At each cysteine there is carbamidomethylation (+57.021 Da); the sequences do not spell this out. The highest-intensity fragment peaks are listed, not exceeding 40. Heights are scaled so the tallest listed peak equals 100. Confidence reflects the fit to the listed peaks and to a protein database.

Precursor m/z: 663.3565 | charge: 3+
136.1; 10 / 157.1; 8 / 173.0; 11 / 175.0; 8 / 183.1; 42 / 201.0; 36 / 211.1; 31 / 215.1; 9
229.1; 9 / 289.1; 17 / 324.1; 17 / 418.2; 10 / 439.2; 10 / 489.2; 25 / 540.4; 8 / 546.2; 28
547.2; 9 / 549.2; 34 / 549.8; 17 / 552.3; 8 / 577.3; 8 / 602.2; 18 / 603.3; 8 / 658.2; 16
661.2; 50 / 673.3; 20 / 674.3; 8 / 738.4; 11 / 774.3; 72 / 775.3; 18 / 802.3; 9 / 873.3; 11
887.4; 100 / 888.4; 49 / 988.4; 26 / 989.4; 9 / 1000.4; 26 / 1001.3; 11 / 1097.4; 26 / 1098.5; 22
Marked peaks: y1 +R 175.0, y2 +N 289.1, y3 +E 418.2, y4 +A 489.2, y5 +L 602.2, y6 +A 673.3, y7 +E 802.3, y8 +A 873.3, y9 +D 988.4, b7 738.4, b9 +YV 1000.4, b12(2+) +DAE 658.2, y1-18 157.1, b10-18(2+) 549.2, Imm-Y 136.1, y5 iso1 603.3, y6 iso1 674.3, y9 iso1 989.4, b9 iso1 1001.3
Proposed sequence: TKAPVIQYVDAEALAENR, 99%
Chemical formula: C87H142N24O29
Calculated monoisotopic mass: 1987.0375 Da
Explained intensity: 33%
Bonds covered: 10 of 17
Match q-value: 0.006
Protein: AMP-dependent synthetase and ligase (Tery_3181, Q10ZL8)

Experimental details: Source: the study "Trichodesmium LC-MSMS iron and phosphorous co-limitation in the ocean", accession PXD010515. Origin (species): Trichodesmium erythraeum IMS101. Sample details: strain: IMS101. Digestion: trypsin. Acquired on Orbitrap Fusion. Low-resolution MS/MS; allow 0.5 m/z on fragment masses.